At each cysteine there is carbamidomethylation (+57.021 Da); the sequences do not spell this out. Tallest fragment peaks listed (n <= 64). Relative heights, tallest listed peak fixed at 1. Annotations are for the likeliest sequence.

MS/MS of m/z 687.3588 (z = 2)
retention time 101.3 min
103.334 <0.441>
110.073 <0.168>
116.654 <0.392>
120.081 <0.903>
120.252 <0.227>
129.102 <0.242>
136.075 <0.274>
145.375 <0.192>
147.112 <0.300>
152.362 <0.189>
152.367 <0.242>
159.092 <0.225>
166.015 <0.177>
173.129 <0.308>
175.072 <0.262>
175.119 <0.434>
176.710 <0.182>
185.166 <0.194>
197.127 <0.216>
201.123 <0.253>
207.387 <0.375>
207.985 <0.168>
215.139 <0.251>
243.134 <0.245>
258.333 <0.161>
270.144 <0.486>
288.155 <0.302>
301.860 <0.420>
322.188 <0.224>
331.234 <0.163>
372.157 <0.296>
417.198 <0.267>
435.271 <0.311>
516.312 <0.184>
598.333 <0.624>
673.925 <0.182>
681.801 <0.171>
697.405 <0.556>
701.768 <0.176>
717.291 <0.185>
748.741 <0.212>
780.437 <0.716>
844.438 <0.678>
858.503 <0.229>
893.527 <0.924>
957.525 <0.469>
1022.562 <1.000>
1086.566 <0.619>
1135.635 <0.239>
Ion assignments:
| m/z | ion |
|---|---|
| 120.08 | immonium F |
| 136.08 | immonium Y |
| 175.07 | b2 |
| 175.12 | y1 |
| 270.14 | b3-H2O |
| 288.16 | b3 |
| 322.19 | y2 |
| 417.20 | b4 |
| 435.27 | y3 |
| 598.33 | y4 |
| 697.41 | y5 |
| 780.44 | y6-CH4SO |
| 844.44 | y6 |
| 893.53 | y7-CH4SO |
| 957.53 | y7 |
| 1022.56 | y8-CH4SO |
| 1086.57 | y8 |
Peptide: SSLEIM(ox)VYLFR
Estimated probability: 0.99
Modifications: oxidation on M6; Chemical formula: C63H100N14O18S; Bonds covered: 9 of 10; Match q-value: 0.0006; Precursor neutral mass: 1372.703 Da; Stretches of unproven order: none

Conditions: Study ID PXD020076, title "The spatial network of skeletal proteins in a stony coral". Material from Stylophora pistillata was analysed. Sample details: material: skeleton (cleaned skeletal powder); treatment: BS3 cross-linking; extract: EDTA-soluble skeletal organic matrix. Enzyme used for proteolysis: trypsin. Analysis was carried out on Q Exactive HF.